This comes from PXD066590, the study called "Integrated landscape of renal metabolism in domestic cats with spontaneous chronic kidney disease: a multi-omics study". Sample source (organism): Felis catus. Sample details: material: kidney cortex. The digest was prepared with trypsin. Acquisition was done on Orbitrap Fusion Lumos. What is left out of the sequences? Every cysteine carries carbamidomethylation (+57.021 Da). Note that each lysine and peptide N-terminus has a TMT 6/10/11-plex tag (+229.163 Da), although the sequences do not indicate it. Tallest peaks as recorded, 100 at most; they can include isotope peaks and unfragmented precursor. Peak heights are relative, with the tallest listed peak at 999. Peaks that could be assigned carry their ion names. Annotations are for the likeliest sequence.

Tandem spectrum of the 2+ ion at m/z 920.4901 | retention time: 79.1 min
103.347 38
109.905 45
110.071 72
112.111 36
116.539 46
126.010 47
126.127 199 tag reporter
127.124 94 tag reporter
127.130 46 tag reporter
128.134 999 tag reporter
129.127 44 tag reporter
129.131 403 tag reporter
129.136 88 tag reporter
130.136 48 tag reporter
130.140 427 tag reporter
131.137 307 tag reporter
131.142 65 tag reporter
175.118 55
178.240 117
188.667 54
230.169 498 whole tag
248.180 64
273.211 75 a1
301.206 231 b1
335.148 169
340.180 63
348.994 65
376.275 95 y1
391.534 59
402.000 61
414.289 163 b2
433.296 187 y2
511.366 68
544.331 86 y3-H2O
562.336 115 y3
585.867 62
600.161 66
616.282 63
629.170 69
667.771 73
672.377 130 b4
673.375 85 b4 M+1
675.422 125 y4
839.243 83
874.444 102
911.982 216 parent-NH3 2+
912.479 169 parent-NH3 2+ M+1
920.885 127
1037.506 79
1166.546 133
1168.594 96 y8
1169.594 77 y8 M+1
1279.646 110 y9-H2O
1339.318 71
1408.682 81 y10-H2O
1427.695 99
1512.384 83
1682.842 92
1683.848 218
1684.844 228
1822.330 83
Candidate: ALEESNYELEGK
How sure: near certain
Molecular formula: C75[13C]8H132N16[15N]2O28 | Cleavages seen: 7 of 11 | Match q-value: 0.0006